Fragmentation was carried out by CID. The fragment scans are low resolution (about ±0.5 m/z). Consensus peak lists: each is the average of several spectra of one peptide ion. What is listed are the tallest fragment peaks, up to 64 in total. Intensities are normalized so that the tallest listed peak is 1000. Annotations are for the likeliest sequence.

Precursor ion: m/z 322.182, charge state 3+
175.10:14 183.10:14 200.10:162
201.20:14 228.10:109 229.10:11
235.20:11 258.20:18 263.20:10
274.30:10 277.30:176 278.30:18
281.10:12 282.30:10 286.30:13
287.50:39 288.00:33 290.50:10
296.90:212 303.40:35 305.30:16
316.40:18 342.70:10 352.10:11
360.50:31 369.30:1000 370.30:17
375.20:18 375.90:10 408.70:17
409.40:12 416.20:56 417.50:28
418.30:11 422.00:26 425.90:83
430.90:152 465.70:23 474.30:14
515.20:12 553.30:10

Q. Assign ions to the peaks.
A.
303.40	y2 +QR
416.20	y3 +L
277.30	y4++ +H
369.30	y6++ +SP
425.90	y7++ +I
228.10	b2 +NI
200.10	a2

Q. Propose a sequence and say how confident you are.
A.
- NISPHLQR 0.99